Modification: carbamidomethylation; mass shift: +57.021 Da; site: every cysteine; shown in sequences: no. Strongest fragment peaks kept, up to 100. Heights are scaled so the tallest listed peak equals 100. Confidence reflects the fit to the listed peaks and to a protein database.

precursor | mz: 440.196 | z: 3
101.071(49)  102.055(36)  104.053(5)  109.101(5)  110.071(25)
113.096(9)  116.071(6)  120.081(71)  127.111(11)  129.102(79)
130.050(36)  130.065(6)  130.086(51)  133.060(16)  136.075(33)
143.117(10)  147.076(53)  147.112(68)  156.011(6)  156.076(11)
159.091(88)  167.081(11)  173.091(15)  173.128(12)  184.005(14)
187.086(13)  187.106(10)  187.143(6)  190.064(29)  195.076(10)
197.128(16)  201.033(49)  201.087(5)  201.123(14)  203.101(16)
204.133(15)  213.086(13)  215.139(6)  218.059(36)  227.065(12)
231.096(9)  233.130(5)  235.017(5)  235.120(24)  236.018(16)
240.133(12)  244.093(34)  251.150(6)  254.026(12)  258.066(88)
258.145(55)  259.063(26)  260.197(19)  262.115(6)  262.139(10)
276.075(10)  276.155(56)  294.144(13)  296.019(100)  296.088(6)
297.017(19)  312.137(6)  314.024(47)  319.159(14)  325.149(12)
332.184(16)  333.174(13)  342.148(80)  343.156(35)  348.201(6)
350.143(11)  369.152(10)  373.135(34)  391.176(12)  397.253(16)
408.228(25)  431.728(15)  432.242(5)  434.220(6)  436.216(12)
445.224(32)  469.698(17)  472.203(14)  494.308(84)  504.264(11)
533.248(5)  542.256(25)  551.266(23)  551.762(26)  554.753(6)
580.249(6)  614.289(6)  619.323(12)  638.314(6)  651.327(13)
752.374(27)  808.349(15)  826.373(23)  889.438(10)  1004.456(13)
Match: GCPDHTFLDEK (firm, 99%)
PTMs: only the fixed ones
Chemical formula: C56H83N15O20S
Calculated mass: 1317.5660 Da
Explained intensity: 31%
Backbone bonds with an ion: 9 of 10
Protein: Mucin-2 (MUC2, Q02817)
Protein positions: 699-709
Protein's organism: Homo sapiens
Neutral mass: 1317.566 Da
Labelled peaks: 147.112 y(1), 276.155 y(2), 391.176 y(3), 504.264 y(4), 651.327 y(5), 752.374 y(6), 889.438 y(7), 445.224 y(7)++, 1004.456 y(8), 551.266 y(9)++, 218.059 b(2), 129.102 y(1)-H2O, 130.086 y(1)-NH3, 258.145 y(2)-H2O, 187.086 y(3)-H2O++, 436.216 y(7)-H2O++, 542.256 y(9)-H2O++, 190.064 a(2), 350.143 int PDH, 102.055 imm E, 110.071 imm H, 120.081 imm F

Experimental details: Organism: Homo sapiens. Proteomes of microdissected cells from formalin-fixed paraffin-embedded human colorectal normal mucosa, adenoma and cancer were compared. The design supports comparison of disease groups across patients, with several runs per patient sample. Recorded for this sample: material: colorectal tissue, microdissected cells (FFPE); clinical group: normal mucosa. Fragmentation used: HCD.